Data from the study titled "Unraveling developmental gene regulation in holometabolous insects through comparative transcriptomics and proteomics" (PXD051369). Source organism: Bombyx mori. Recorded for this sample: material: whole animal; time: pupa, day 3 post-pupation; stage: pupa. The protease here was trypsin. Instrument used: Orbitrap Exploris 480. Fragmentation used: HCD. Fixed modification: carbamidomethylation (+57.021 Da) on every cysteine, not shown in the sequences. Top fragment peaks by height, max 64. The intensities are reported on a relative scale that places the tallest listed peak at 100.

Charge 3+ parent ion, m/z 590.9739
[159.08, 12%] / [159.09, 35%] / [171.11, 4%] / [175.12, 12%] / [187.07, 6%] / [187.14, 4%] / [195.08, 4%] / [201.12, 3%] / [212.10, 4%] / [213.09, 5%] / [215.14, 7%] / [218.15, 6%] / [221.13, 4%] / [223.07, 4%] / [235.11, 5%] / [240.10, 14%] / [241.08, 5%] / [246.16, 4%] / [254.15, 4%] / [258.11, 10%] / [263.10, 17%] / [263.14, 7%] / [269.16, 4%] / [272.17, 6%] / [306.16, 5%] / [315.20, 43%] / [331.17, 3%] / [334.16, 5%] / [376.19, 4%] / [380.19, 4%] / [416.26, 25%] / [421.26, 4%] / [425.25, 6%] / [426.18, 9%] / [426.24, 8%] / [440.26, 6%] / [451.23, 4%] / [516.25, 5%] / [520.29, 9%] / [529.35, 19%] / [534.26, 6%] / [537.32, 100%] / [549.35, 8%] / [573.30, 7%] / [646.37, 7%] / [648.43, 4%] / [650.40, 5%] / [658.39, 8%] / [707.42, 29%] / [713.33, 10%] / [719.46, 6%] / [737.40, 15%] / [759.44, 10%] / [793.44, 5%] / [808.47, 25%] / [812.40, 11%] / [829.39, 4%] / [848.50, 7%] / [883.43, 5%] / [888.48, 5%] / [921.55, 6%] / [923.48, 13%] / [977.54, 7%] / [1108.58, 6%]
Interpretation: LEHAFDVAETELGIAR
Confidence: 0.99
Elemental formula: C78H123N21O26
Monoisotopic mass: 1769.8948 Da
Matched intensity: 18%
Backbone bonds with an ion: 10 of 15
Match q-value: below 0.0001
Residues the ladder does not order: L1-A4, F5-D6, G13-I14
Peak identities: 175.12 (y1), 246.16 (y2), 416.26 (y4), 529.35 (y5), 658.39 (y6), 759.44 (y7), 888.48 (y8), 451.23 (b4), 713.33 (b6), 812.40 (b7), 883.43 (b8), 215.14 (a2)